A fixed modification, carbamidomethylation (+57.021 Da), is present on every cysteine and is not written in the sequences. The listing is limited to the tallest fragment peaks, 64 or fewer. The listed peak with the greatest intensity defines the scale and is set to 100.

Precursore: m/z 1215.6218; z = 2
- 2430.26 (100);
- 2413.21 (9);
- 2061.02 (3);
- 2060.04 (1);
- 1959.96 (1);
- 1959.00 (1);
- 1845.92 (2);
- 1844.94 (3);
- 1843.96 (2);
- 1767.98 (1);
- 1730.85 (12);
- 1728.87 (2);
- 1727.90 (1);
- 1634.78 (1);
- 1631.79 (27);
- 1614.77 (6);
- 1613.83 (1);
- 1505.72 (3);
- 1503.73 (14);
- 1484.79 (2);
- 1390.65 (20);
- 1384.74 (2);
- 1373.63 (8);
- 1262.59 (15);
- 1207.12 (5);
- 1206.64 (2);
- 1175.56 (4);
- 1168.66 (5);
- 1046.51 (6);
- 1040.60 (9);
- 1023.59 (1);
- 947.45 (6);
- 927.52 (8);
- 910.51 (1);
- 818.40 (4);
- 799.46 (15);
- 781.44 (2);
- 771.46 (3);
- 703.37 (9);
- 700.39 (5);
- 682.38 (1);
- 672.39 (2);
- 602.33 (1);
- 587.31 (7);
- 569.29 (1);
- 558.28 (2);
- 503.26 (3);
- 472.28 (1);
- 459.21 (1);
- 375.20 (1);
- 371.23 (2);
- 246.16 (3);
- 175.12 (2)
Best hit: KLETDLVQIQSEVEDTVQEAR
Chance of being right: 99%
Mods: none
Monoisotopic mass: 2429.2286 Da
Mass error: +0.2 ppm
Share of listed intensity explained: 61%
Bonds covered: 18 of 20
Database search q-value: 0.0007
From protein: Myosin, heavy polypeptide 2, fast muscle specific isoform X1 (myhz2, Q6IQX1)
Measured neutral mass: 2429.229 Da
Fragment matches:
175.12 → y1+
246.16 → y2+
371.23 → b3+
375.20 → y3+
459.21 → int. LETD
472.28 → b4+
503.26 → y4+
569.29 → b5-H2O+
587.31 → b5+
602.33 → y5+
672.39 → a6+
682.38 → b6-H2O+
700.39 → b6+
703.37 → y6+
771.46 → a7+
799.46 → b7+
818.40 → y7+
927.52 → b8+
947.45 → y8+
1040.60 → b9+
1046.51 → y9+
1168.66 → b10+
1175.56 → y10+
1207.12 → precursor-NH3++
1262.59 → y11+
1373.63 → y12-NH3+
1384.74 → b12+
1390.65 → y12+
1503.73 → y13+
1614.77 → y14-NH3+
1631.79 → y14+
1730.85 → y15+
1843.96 → y16+
2060.04 → y18+

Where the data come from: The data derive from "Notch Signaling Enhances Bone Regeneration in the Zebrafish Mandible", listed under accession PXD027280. Origin (species): Danio rerio. Sample details: material: regenerating mandible tissue. The peptides come from proteins digested with trypsin. The instrument used was Q Exactive HF. These are deconvoluted peaks, so an ion of higher charge, the precursor included, can appear at its 1+ m/z.